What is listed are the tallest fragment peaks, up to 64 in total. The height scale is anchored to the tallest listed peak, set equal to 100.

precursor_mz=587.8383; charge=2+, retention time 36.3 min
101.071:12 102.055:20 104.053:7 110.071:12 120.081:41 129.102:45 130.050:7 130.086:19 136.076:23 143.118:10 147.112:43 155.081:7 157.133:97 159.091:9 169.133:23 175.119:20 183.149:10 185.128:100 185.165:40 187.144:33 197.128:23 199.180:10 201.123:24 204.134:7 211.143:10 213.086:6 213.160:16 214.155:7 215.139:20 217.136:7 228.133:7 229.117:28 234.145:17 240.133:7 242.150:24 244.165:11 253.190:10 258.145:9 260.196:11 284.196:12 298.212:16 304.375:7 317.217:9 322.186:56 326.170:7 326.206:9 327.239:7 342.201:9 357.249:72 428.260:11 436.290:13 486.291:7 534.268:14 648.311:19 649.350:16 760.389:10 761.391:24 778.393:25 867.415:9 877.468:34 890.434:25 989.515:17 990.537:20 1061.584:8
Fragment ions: y1 (147.112), y2 (260.196), y3 (357.249), y4 (486.291), y5 (649.350), y6 (778.393), y7 (877.468), y9 (1061.584), b2 (185.128), b3 (298.212), y1-H2O (129.102), y1-NH3 (130.086), y6-H2O (760.389), a2 (157.133), internal AIV (284.196), internal IVE (342.201), E immonium (102.055), Y immonium (136.076)
Best hit: LAIVEYEPLK (0.99)
Mods: none
Error: -2.1 ppm
Cleavages seen: 9 of 9
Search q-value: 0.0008
Measured neutral mass: 1173.662 Da
Residues the ladder does not order: none

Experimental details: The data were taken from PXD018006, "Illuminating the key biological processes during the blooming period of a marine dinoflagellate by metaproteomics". The sample originates from Prorocentrum donghaiense. Recorded for this sample: material: cells (field phytoplankton); setting: coastal sea, dinoflagellate bloom area; extract: tryptic peptides, high-pH reversed-phase fraction. The peptides result from digestion with trypsin. Mass spectrometer Q Exactive HF, fragmentation HCD.